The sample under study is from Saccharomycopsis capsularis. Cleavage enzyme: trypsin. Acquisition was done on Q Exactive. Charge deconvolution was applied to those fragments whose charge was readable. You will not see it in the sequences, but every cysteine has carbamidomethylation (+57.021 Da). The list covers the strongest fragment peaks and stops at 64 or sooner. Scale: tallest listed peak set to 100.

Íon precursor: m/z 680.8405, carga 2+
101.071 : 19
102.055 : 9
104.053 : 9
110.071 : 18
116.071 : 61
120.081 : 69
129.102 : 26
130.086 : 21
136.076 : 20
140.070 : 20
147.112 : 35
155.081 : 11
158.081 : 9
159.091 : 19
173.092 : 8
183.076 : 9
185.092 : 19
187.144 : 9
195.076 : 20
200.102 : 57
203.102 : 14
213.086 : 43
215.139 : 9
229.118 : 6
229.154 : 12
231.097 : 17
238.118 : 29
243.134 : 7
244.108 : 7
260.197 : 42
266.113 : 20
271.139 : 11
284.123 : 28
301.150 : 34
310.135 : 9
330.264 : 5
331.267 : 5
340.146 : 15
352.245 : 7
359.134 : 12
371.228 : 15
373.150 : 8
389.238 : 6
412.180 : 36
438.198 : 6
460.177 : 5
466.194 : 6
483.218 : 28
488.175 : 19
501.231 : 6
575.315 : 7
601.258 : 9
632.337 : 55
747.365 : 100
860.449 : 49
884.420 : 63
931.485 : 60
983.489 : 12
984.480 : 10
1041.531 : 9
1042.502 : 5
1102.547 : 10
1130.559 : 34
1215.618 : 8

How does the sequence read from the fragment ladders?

For precursor m/z 680.8405 and charge 2+: neutral mass 1359.666 Da.

y-ion series, C-terminus onward, starting at 19.018 (water plus a proton):
y1 147.112: +128.094 = K
y2 260.197: +113.085 = L/I
y3 389.238: +129.041 = E
y4 575.315: +186.077 = W
y5 632.337: +57.022 = G
y6 747.365: +115.028 = a gap consistent with D
y7 860.449: +113.084 = L/I
y8 931.485: +71.036 = A
Delta (MH+ - last y): 429.19 = a stretch of undetermined residues

b series, read from the N-terminus, starting from a proton (1.007):
b2 231.097: +230.090 = a gap that fits E + T, or M + V (order open)
b ion 501.231: +270.134 = a gap that fits N + R (order open)

Between the cleavages of b 231.097 and y 931.485, by the precursor mass: 199.10 = a gap that fits A + Q (order open)

What the steps support is (230.090 Da)(199.10 Da)AL(115.028 Da)GWELK; they leave the rest open. I and L are not distinguished.

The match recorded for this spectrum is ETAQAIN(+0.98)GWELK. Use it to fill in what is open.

Gap 230.090 -> ET (230.090)
Gap 199.10 -> AQ (199.096)
Gap 115.028 -> N(+0.98) (115.027)
Total: 1359.667 Da calculated, 1359.666 Da from the precursor.

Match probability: 0.99
Annotated peaks:
imm(Q): 101.071
a1: 102.055
y1-H2O: 129.102
y1-NH3: 130.086
y1: 147.112
int TA-H2O: 155.081
imm(W): 159.091
int TA: 173.092
int AQ: 200.102
a2: 203.102
b2-H2O: 213.086
int EL-CO: 215.139
int IN(+0.98): 229.118
b2: 231.097
int EL: 243.134
int GW: 244.108
y2: 260.197
int AQA: 271.139
b3-H2O: 284.123
int TAQ: 301.150
int N(+0.98)GW: 359.134
y3-H2O: 371.228
int GWE: 373.150
y3: 389.238
b4-H2O: 412.180
b5-H2O: 483.218
int N(+0.98)GWE: 488.175
b5: 501.231
y4: 575.315
y5: 632.337
y6: 747.365
y7: 860.449
y8: 931.485
y9-H2O: 1041.531